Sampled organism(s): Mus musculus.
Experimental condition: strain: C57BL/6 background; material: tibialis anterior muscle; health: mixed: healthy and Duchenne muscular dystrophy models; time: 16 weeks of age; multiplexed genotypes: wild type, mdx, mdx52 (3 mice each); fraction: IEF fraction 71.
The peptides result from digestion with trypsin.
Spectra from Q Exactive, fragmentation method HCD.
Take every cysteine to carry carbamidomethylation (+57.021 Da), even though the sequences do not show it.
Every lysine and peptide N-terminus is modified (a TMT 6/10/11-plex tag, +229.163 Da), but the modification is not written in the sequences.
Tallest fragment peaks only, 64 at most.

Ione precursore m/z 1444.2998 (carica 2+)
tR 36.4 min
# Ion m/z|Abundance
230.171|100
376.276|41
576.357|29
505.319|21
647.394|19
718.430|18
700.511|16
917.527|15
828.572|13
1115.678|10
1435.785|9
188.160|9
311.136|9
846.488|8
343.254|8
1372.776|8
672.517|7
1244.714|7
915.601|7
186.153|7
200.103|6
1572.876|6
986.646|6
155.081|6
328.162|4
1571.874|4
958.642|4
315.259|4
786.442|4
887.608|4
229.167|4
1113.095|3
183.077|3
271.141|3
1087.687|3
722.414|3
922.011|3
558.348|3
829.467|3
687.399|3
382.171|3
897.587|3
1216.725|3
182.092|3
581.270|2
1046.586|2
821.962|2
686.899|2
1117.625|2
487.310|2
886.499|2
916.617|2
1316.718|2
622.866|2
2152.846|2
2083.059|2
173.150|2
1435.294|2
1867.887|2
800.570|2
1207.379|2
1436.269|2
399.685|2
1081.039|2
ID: LKQSAEEQAQAQAQ[Deamidated]AQAAAEK
Estimated probability: 0.80
Alternative assignments: LKQSAEEQAQAQAQAQAAAEK as its M+1 isotope 0.15; LKQSAEEQAQAQ[Deamidated]AQAQAAAEK 0.05
Fragment annotation for the first candidate:
  376.276 y(1)
  505.319 y(2)
  576.357 y(3)
  647.394 y(4)
  718.430 y(5)
  846.488 y(6)
  917.527 y(7)
  343.254 b(1)
  700.511 b(2)
  828.572 b(3)
  915.601 b(4)
  986.646 b(5)
  1115.678 b(6)
  1244.714 b(7)
  1372.776 b(8)
  1571.874 b(10)
  786.442 b(10)^2
  821.962 b(11)^2
  487.310 y(2)-18
  558.348 y(3)-18
  829.467 y(6)-17
  897.587 b(4)-18
  315.259 a(1)
  672.517 a(2)
  800.570 a(3)
  887.608 a(4)
  958.642 a(5)
  1087.687 a(6)
  1216.725 a(7)
  1435.294 prec-18^2
  1435.785 prec-17^2
  200.103 internal QA
  271.141 internal AQA
  328.162 internal QAQ
  230.171 intact tag
  1572.876 b(10) isotope